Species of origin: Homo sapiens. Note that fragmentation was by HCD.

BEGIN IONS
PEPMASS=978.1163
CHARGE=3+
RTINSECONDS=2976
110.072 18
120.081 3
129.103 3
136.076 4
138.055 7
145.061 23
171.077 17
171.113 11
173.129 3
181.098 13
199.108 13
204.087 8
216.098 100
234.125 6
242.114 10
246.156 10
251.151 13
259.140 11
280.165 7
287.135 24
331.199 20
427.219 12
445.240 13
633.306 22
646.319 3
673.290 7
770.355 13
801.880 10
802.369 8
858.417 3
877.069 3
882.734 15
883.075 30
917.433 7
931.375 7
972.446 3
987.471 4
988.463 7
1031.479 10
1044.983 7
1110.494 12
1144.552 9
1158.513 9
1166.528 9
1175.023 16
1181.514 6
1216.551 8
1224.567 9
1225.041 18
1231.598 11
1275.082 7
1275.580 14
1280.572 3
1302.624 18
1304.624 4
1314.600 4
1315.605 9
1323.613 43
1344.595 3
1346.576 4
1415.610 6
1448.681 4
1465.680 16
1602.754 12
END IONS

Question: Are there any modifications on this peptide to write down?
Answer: No.

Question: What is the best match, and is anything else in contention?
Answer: SGAAPTVEMDEELHYASLNFHGMNPSK
Estimated confidence: confident

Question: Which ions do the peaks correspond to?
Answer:
| m/z | ion |
|---|---|
| 110.072 | immonium H |
| 120.081 | immonium F |
| 129.103 | y1-H2O+ |
| 136.076 | immonium Y |
| 145.061 | b2+ |
| 171.113 | PT-CO internal |
| 181.098 | PT-H2O internal |
| 199.108 | PT internal |
| 216.098 | b3+ |
| 251.151 | LH internal |
| 259.140 | a4+ |
| 287.135 | b4+ |
| 331.199 | y3+ |
| 427.219 | PTVE internal |
| 445.240 | y4+ |
| 633.306 | y6+ |
| 673.290 | PTVEMD internal |
| 770.355 | y7+ |
| 801.880 | y14++ |
| 858.417 | y15++ |
| 917.433 | y8+ |
| 972.446 | precursor-NH3+++ |
| 987.471 | y17++ |
| 1031.479 | y9+ |
| 1044.983 | y18++ |
| 1110.494 | y19++ |
| 1144.552 | y10+ |
| 1175.023 | y20++ |
| 1224.567 | y21++ |
| 1231.598 | y11+ |
| 1275.082 | y22++ |
| 1275.580 | y22++ M+1 |
| 1302.624 | y12+ |
| 1314.600 | y23-H2O++ |
| 1323.613 | y23++ |
| 1448.681 | y13-NH3+ |
| 1465.680 | y13+ |
| 1602.754 | y14+ |

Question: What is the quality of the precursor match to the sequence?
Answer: The error is +3.5 ppm relative to the theoretical m/z of 978.1129.